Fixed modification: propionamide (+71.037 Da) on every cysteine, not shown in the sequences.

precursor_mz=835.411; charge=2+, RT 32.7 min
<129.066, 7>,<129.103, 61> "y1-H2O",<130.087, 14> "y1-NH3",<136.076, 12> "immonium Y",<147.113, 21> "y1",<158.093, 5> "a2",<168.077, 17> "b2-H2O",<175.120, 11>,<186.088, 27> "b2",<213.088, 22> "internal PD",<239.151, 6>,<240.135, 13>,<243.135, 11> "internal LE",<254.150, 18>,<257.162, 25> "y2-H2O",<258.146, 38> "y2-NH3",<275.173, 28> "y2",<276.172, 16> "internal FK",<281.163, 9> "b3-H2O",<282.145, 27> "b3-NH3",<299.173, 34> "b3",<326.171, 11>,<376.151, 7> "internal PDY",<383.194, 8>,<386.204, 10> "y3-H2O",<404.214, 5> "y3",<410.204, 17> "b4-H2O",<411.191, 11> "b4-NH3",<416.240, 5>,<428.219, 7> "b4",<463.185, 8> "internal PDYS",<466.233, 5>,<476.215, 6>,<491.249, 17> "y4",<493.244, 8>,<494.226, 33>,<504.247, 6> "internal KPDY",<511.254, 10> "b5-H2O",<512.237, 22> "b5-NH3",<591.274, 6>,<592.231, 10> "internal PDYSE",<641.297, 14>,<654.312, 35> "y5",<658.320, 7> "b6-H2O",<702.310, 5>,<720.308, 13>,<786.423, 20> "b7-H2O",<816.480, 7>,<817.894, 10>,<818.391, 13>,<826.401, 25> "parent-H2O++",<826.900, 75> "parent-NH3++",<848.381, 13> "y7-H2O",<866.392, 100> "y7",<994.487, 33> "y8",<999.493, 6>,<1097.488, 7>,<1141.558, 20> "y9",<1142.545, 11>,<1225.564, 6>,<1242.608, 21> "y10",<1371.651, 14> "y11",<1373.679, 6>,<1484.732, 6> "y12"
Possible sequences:
* QGLETFKPDYSEQK 0.99
Modified residues: none
Bonds covered: 11 of 13
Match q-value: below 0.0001
Source protein: FMR1-interacting protein NUFIP2 (NUFIP2, Q7Z417)
Protein positions: 256-269
Organism: Homo sapiens
Precursor neutral mass: 1668.807 Da
Stretches of unproven order: Q1-G2, P8-D9

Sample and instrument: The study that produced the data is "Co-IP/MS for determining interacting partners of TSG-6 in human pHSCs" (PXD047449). organism=Homo sapiens. Recorded for this sample: material: primary hepatic stellate cells; treatment: vehicle (PBS); time: 1 h; extract: anti-His tag co-immunoprecipitation. The protein sample was treated with trypsin for digestion. The instrument was Orbitrap Fusion, and the fragmentation method was HCD.